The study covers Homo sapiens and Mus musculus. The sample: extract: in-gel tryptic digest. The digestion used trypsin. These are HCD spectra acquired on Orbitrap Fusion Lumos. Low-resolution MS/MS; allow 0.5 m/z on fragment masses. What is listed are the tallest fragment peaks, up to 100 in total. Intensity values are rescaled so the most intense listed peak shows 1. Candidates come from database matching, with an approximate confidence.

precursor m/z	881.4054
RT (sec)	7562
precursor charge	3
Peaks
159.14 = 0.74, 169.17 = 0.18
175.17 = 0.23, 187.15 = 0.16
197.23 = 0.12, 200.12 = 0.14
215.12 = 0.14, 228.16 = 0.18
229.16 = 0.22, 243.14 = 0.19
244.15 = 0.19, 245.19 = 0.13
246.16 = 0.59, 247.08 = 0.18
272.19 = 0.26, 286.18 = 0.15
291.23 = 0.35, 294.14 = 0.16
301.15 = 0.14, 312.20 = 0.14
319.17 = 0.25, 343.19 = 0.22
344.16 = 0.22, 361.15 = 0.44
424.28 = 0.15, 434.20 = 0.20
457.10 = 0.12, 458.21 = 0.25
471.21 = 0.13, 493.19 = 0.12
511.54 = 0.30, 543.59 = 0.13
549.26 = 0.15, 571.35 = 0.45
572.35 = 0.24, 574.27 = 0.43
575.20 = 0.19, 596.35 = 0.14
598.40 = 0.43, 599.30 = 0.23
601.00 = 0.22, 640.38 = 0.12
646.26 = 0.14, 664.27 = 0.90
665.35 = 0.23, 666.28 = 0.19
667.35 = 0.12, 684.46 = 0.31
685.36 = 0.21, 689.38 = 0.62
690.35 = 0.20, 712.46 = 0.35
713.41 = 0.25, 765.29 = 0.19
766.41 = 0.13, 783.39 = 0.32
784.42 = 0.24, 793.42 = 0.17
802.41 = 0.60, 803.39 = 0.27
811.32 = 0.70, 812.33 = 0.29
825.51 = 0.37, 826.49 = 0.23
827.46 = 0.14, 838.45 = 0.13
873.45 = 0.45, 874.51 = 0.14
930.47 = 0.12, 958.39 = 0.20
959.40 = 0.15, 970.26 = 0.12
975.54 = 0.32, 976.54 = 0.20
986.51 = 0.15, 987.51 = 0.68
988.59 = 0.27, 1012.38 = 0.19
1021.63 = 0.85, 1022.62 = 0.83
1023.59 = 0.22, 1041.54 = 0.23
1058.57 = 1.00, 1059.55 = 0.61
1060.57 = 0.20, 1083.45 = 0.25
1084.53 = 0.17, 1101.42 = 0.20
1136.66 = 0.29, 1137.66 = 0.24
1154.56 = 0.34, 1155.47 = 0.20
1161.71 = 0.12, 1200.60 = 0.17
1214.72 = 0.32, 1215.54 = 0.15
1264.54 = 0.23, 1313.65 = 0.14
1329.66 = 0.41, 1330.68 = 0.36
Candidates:
- (+42.01)-IYDDDFFQNLDGVANALDNVDAR [0.80]
- another sequence or form [0.20]
Measured neutral mass: 2641.194 Da
Interpreted peaks: 175.17 [y1]; 246.16 [y2]; 361.15 [y3]; 574.27 [y5]; 689.38 [y6]; 802.41 [y7]; 873.45 [y8]; 987.51 [y9]; 1058.57 [y10]; 1214.72 [y12]; 1329.66 [y13]; 319.17 [b2]; 434.20 [b3]; 549.26 [b4]; 664.27 [b5]; 811.32 [b6]; 958.39 [b7]; 1200.60 [b9]; 1313.65 [b10]; 228.16 [y2-H2O]; 229.16 [y2-NH3]; 343.19 [y3-H2O]; 1041.54 [y10-NH3]; 301.15 [b2-H2O]; 646.26 [b5-H2O]; 291.23 [a2]; 575.20 [y5 iso1]; 690.35 [y6 iso1]; 803.39 [y7 iso1]; 812.33 [b6 iso1]; 874.51 [y8 iso1]; 959.40 [b7 iso1]; 988.59 [y9 iso1]; 1059.55 [y10 iso1]; 1215.54 [y12 iso1]; 1330.68 [y13 iso1]